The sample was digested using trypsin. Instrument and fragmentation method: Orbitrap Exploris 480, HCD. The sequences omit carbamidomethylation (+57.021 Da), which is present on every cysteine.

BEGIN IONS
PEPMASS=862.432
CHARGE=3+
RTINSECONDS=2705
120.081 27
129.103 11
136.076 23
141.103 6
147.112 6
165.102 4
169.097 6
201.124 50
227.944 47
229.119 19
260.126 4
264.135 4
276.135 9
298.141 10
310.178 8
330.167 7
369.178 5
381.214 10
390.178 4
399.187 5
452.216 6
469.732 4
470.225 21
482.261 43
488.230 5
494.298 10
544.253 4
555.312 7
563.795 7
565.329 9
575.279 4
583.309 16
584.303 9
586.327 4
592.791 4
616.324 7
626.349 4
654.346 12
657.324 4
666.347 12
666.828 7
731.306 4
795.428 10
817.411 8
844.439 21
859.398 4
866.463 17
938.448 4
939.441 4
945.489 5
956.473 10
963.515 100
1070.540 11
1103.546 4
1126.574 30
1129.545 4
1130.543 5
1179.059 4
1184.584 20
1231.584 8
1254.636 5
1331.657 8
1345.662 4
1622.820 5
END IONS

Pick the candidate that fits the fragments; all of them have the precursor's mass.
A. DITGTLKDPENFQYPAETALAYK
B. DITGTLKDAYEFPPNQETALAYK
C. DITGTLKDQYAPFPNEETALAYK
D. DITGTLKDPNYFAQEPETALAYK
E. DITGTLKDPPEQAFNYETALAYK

A. Matched b and y fragment ions: 20 for A, 11 for B, 10 for C, 10 for D and 11 for E.

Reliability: 0.99
Peak labels: 963.515 [y9], 201.124 [a2], 482.261 [y9++], 1126.574 [y10], 120.081 [immonium F], 136.076 [immonium Y], 470.225 [b5-H2O], 844.439 [b8], 1184.584 [b11], 229.119 [b2], 866.463 [y8], 583.309 [b6-H2O], 129.103 [y1-H2O], 1070.540 [b10], 795.428 [y7], 298.141 [int. PAE], 494.298 [y4], 381.214 [y3], 565.329 [y5], 276.135 [int. FQ], 1331.657 [b12], 310.178 [y2], 330.167 [b3], 563.795 [y10++], 147.112 [y1], 169.097 [int. PA], 141.103 [int. PA-CO], 399.187 [int. PAET], 1254.636 [y11], 488.230 [b5], 369.178 [b4-H2O], 657.324 [b12-H2O++], 592.791 [b11++], 390.178 [int. NFQ], 260.126 [int. TGT], 1129.545 [b21-H2O++]